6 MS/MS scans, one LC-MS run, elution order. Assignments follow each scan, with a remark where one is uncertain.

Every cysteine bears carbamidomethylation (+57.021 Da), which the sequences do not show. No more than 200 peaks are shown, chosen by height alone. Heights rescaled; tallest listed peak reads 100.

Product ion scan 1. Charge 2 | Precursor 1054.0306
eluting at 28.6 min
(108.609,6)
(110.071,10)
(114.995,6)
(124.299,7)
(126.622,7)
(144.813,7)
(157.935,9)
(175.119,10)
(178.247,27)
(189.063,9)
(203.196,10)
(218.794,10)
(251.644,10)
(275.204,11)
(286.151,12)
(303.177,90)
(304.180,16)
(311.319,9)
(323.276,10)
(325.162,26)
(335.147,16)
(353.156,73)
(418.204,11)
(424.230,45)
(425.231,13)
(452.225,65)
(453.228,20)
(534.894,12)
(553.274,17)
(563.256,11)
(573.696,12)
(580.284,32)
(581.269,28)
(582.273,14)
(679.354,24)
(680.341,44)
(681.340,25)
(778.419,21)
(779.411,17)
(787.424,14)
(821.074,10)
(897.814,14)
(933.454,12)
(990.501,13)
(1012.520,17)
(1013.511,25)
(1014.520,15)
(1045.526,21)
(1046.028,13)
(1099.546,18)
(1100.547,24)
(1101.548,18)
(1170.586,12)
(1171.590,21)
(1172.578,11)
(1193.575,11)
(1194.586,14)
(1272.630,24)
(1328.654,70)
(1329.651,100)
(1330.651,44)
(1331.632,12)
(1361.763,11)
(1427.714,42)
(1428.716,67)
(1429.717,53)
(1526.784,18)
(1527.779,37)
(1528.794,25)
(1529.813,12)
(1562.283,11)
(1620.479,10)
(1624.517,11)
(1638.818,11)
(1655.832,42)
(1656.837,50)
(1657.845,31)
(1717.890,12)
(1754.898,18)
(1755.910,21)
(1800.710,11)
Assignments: {"175.119": "y_1 +R", "303.177": "y_2 +Q", "418.204": "y_3 +N(deam)", "1013.511": "y_10", "1272.630": "y_13 +TAS", "1329.651": "y_14 +G", "1428.716": "y_15 +V", "1527.779": "y_16 +V", "1655.832": "y_17 +Q", "1754.898": "y_18 +V", "353.156": "b_4", "452.225": "b_5 +V", "580.284": "b_6 +Q", "679.354": "b_7 +V", "778.419": "b_8 +V", "286.151": "y_2-NH3", "1638.818": "y_17-NH3", "335.147": "b_4-H2O", "563.256": "b_6-NH3", "990.501": "b_11-NH3", "680.341": "b_15-H2O^2", "325.162": "a_4", "424.230": "a_5", "1045.526": "precursor-NH3^2", "110.071": "immonium H", "304.180": "y_2 M+1", "425.231": "a_5 M+1", "453.228": "b_5 M+1", "1014.520": "y_10 M+1", "1046.028": "precursor-NH3^2 M+1", "1330.651": "y_14 M+1", "1429.717": "y_15 M+1", "1528.794": "y_16 M+1", "1656.837": "y_17 M+1", "1657.845": "y_17 M+2", "1755.910": "y_18 M+1"}
Top candidate: AGSHVQVVGTASPEGGAALN(deam)QR
Confidence: 55%
Not ruled out: AGSHVQ(deam)VVGTASPEGGAALNQR (20%); anything else (25%)
Observed mass: 2106.047 Da

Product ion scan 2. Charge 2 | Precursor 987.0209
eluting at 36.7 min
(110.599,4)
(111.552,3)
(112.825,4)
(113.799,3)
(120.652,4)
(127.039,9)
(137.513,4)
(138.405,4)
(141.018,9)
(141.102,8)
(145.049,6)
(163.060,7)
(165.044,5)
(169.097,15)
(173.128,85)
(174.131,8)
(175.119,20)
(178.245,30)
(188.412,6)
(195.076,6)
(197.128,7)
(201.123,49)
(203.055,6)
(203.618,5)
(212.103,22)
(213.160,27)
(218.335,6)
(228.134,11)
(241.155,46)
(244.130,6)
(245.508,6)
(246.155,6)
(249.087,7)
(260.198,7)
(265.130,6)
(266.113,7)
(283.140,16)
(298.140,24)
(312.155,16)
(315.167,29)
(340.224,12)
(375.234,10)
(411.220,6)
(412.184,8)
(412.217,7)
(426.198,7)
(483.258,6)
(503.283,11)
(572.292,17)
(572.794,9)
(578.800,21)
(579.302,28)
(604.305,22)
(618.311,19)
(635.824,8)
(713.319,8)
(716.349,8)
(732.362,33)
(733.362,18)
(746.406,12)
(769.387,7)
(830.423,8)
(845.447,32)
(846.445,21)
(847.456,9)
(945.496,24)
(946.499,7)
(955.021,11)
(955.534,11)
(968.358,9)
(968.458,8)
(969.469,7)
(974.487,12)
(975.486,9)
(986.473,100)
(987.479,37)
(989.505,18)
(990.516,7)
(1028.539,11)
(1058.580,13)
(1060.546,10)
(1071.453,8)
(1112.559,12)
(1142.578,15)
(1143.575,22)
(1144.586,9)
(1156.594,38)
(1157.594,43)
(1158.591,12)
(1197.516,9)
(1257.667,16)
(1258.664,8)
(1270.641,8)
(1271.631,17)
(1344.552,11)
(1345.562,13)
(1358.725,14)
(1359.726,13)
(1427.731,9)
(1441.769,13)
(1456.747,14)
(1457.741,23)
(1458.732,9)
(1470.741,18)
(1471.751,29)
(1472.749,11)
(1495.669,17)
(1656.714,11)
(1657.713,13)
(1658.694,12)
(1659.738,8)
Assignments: {"260.198": "y_2 +LK", "503.283": "y_4 +NE", "618.311": "y_5 +D", "746.406": "y_6 +K", "945.496": "y_8 +AQ", "1058.580": "y_9 +L", "1257.667": "y_11 +AQ", "1358.725": "y_12 +T", "241.155": "b_2 +(+26)-TL", "340.224": "b_3 +V", "1028.539": "b_9", "1470.741": "b_13", "1441.769": "y_13-CH4SO", "769.387": "b_7-H2O", "213.160": "a_2", "955.021": "precursor-CH4SO^2", "946.499": "y_8 M+1", "1258.664": "y_11 M+1", "1359.726": "y_12 M+1", "1471.751": "b_13 M+1", "1472.749": "b_13 M+2"}
Top candidate: (+26)-TLVQM(ox)TAQLAQKDNELK
Confidence: 80%
Not ruled out: anything else (20%)
Observed mass: 1972.027 Da

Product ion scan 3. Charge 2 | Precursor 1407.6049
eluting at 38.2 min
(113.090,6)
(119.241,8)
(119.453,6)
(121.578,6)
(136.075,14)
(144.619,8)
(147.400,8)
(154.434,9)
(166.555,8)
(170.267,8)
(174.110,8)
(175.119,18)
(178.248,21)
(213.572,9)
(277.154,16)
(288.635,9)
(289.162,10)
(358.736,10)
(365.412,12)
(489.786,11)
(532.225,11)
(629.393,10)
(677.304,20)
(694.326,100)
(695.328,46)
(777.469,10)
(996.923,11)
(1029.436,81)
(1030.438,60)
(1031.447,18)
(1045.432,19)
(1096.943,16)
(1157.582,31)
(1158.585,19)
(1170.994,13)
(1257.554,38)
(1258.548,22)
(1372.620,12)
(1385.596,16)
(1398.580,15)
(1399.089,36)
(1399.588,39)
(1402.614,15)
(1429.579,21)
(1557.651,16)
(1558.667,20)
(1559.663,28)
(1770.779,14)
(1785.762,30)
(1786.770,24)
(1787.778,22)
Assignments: {"175.119": "y_1 +R", "289.162": "y_2 +N", "694.326": "y_6", "1029.436": "y_9 +GYD", "1257.554": "y_11 +LD", "1429.579": "y_13 +GD", "1558.667": "y_14 +E", "277.154": "b_2 +IY", "1385.596": "b_11", "1557.651": "b_13 +GD", "1785.762": "b_15 +LD", "677.304": "y_6-NH3", "1096.943": "y_18-NH3^2", "1398.580": "precursor-H2O^2", "1399.089": "precursor-NH3^2", "136.075": "immonium Y", "695.328": "y_6 M+1", "1030.438": "y_9 M+1", "1031.447": "y_9 M+2", "1258.548": "y_11 M+1", "1399.588": "precursor-NH3^2 M+1", "1559.663": "y_14 M+1", "1786.770": "b_15 M+1", "1787.778": "b_15 M+2"}
Top candidate: IYAEAGW(diox)NRYEGDLDGYDQGYGNR
Confidence: 35%
Not ruled out: anything else (65%)
Observed mass: 2813.195 Da

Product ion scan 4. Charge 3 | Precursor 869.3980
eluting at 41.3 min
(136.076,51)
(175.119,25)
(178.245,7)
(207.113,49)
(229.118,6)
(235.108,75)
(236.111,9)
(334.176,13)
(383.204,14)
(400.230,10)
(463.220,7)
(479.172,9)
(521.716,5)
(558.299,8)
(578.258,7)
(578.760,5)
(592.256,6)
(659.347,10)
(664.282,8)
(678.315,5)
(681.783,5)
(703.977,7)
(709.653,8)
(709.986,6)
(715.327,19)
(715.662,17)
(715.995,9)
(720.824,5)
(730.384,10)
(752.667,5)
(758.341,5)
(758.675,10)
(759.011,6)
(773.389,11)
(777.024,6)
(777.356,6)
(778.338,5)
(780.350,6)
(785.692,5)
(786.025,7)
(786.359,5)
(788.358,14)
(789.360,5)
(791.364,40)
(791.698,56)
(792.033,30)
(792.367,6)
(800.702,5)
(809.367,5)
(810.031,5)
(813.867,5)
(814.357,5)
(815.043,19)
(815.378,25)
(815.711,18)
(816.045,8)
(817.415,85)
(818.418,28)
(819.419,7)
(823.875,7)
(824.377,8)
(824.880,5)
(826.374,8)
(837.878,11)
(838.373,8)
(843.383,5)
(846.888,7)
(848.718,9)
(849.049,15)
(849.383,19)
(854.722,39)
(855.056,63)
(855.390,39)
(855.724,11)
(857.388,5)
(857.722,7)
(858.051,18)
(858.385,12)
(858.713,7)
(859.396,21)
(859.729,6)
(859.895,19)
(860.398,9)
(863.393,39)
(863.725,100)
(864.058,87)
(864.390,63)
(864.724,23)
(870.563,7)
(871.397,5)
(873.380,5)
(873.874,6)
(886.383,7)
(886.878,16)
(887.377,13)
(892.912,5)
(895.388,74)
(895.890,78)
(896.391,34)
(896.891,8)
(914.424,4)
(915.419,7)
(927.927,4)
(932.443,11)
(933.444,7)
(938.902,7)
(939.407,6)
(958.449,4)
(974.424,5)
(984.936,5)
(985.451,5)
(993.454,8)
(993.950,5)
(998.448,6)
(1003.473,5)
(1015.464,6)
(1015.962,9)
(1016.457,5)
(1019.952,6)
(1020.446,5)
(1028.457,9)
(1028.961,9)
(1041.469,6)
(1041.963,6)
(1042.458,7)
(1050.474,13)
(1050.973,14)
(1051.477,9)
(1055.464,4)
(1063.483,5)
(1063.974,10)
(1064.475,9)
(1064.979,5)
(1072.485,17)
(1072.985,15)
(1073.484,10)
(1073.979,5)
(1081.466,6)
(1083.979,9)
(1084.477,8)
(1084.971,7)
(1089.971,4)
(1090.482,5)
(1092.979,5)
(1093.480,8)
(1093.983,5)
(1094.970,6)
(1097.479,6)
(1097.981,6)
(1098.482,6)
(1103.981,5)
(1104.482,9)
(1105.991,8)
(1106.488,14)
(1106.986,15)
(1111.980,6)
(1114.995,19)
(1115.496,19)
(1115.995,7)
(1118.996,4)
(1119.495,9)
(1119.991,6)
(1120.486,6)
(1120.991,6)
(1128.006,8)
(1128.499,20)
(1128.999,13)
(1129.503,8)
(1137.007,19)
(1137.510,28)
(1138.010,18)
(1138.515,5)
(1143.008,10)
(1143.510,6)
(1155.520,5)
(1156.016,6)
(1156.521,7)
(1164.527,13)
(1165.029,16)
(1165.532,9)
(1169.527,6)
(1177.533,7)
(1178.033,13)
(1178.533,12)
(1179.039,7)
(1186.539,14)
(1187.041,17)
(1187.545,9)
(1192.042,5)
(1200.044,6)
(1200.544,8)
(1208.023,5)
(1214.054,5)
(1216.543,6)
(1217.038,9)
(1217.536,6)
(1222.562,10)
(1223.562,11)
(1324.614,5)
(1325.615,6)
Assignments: none
Top candidate: unassigned
Observed mass: 2605.172 Da

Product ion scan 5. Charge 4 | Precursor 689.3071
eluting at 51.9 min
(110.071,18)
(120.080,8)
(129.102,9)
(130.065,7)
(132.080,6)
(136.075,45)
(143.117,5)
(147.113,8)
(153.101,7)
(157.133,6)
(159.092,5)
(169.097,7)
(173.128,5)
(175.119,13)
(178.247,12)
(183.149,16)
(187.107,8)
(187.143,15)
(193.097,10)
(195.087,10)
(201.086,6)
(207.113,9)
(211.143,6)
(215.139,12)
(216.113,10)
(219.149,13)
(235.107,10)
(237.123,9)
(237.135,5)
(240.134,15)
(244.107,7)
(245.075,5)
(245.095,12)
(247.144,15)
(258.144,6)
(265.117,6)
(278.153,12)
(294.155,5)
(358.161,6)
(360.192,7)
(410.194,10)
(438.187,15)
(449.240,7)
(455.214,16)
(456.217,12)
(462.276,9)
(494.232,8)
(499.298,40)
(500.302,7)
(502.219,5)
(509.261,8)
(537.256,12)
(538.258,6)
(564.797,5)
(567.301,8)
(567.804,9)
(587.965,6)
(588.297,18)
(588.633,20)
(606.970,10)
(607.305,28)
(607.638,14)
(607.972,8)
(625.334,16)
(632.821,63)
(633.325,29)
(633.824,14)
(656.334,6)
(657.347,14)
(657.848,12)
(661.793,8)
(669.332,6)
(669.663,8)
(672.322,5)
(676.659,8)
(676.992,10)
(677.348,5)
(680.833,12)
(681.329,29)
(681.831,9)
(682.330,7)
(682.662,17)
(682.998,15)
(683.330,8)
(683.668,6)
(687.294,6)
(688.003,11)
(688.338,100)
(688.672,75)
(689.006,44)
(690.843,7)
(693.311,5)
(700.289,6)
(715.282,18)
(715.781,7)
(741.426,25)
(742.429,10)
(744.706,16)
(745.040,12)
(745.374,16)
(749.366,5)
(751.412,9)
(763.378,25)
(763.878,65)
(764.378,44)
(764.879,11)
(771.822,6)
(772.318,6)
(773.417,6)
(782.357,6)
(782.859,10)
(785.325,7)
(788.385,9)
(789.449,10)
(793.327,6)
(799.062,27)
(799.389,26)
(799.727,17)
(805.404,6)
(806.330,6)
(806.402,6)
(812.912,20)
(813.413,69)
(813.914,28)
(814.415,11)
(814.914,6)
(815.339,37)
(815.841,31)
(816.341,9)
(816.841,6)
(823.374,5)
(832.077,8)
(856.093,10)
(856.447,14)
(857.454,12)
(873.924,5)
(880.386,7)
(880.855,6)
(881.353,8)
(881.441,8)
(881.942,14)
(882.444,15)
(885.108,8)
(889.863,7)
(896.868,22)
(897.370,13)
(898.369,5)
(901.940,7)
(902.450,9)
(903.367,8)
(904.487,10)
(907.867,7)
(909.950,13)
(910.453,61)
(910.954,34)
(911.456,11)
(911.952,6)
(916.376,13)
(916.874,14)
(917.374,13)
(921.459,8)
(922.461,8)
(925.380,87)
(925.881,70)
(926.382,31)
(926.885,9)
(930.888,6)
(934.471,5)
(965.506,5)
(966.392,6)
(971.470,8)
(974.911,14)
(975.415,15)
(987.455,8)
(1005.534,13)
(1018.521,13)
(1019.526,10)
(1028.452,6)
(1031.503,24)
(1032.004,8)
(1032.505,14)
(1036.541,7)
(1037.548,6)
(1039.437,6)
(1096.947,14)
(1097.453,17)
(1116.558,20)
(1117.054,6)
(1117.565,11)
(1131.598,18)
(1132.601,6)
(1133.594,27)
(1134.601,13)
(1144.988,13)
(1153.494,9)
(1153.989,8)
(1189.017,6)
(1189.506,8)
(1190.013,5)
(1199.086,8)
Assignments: {"700.289": "y_6", "715.282": "y_12^2", "771.822": "y_13^2 +I", "815.339": "y_14^2 +S", "896.868": "y_15^2 +Y", "925.380": "y_16^2 +G", "974.911": "y_17^2 +V", "1039.437": "y_18^2 +E", "1096.947": "y_19^2 +D", "1153.494": "y_20^2 +L", "1189.017": "y_21^2 +A", "215.139": "b_2 +LT", "449.240": "b_4 +YA", "677.348": "b_6 +LD", "201.086": "y_2-H2O", "806.330": "y_14-H2O^2", "916.376": "y_16-H2O^2", "966.392": "y_17-NH3^2", "360.192": "b_3-H2O", "788.385": "b_7-H2O", "187.143": "a_2", "358.161": "internal-LDE", "110.071": "immonium H", "136.075": "immonium Y", "715.781": "y_12^2 M+1", "772.318": "y_13^2 M+1", "815.841": "y_14^2 M+1", "816.341": "y_14^2 M+2", "816.841": "y_14^2 M+3", "897.370": "y_15^2 M+1", "916.874": "y_16-H2O^2 M+1", "917.374": "y_16-H2O^2 M+2", "925.881": "y_16^2 M+1", "926.382": "y_16^2 M+2", "926.885": "y_16^2 M+3", "975.415": "y_17^2 M+1", "1097.453": "y_19^2 M+1", "1153.989": "y_20^2 M+1"}
Top candidate: LTYALDEVGYSIAQTYEVNHTEEA plus a calcium ion in place of two protons (+37.947 Da), site not determined
Confidence: 40%
Not ruled out: anything else (60%)
Observed mass: 2753.199 Da

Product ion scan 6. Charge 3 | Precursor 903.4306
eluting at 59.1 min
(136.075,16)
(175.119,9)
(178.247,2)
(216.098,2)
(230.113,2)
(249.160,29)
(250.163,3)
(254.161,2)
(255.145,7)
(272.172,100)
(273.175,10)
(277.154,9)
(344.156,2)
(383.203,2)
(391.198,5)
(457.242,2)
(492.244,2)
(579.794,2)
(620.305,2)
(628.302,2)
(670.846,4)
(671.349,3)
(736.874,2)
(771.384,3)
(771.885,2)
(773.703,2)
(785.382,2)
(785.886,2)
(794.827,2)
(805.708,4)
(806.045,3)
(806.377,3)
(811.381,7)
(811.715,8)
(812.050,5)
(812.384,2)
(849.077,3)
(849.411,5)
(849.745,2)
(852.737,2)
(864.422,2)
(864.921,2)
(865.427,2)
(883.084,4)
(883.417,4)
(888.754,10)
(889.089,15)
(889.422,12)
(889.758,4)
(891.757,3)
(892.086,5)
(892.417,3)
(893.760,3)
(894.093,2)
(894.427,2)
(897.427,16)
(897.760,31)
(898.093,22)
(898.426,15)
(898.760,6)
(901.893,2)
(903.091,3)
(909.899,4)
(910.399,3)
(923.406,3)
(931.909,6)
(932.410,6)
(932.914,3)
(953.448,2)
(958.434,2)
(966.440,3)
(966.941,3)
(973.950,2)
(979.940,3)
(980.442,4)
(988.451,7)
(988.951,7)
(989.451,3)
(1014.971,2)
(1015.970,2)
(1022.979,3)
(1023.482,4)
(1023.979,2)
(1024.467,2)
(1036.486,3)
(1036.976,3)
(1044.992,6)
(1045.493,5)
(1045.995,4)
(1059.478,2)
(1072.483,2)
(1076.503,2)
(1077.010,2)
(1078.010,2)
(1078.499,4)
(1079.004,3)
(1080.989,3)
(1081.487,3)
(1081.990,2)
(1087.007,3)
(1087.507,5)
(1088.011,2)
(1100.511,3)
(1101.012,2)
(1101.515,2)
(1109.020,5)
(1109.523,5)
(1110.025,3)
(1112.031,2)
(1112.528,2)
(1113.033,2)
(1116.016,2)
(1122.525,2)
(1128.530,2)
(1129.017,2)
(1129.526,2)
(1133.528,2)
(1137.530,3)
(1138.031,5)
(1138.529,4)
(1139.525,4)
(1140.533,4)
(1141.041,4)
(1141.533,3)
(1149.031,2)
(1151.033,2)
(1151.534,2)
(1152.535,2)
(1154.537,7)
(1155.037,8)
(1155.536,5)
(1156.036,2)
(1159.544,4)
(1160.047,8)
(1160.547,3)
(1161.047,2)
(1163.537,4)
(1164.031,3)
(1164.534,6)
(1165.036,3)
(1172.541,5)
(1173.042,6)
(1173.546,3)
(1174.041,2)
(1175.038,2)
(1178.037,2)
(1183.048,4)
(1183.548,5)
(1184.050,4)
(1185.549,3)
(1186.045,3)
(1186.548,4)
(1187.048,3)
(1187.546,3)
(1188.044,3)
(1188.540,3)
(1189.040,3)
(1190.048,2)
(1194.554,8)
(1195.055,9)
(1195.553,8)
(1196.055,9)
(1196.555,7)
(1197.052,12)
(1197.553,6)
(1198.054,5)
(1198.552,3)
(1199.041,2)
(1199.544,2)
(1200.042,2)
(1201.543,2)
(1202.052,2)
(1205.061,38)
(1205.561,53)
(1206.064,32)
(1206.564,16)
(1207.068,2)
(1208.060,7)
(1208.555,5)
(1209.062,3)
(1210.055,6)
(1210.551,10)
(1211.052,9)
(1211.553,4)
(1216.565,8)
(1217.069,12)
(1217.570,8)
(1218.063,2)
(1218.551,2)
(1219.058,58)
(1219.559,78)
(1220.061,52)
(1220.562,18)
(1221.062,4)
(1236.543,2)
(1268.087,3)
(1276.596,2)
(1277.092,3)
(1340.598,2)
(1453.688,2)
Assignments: none
Top candidate: no confident match
Observed mass: 2707.270 Da

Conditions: Derived from Prevotella intermedia ATCC 25611 = DSM 20706. The sample: strain: ATCC 25611. Digestion was done with trypsin. Note that the instrument was Orbitrap Fusion Lumos.